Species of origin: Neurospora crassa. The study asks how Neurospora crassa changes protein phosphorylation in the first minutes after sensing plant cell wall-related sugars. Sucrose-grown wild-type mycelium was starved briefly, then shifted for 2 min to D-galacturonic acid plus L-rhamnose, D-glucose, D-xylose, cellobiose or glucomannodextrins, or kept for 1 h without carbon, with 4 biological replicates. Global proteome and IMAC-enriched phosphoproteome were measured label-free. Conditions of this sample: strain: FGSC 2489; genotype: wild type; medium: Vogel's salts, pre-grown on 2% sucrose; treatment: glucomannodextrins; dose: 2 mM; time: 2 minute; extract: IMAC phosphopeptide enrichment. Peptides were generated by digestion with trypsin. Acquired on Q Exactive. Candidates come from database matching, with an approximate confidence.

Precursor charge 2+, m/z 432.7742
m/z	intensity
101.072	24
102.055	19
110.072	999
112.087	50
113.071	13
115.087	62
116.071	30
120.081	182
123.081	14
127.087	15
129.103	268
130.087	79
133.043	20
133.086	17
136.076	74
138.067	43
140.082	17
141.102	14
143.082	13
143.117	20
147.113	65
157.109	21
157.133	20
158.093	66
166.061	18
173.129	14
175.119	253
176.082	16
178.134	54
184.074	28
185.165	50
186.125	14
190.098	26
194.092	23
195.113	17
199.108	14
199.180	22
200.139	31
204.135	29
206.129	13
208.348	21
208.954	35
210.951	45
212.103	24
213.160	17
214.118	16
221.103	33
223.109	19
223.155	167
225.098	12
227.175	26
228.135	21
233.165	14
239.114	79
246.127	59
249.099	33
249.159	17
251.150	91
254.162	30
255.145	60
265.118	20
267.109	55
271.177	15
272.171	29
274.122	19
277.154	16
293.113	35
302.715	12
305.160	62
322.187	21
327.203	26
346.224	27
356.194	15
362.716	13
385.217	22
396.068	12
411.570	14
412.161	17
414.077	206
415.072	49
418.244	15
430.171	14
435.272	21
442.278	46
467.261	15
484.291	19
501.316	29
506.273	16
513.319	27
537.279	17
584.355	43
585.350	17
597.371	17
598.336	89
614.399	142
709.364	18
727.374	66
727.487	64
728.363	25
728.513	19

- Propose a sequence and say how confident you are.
  HLLVNLR
Conf.: strong

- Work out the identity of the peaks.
  immonium H = 110.072, immonium R-NH3 = 112.087, y1-H2O = 157.109, y1-NH3 = 158.093, y1 = 175.119, a2 = 223.155, b2 = 251.150, y2-NH3 = 271.177, LVN internal = 327.203, b3-H2O = 346.224, y3-NH3 = 385.217, y4-NH3 = 484.291, y4 = 501.316, y5-NH3 = 597.371, y5 = 614.399, y6 = 727.487

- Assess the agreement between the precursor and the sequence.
  The calculated m/z equals 432.7743; accordingly, the error equals -0.3 ppm.

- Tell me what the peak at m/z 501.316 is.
  Ion: y4. m/z: 501.316. Corresponds to the last 4 residues (VNLR), charge 1+.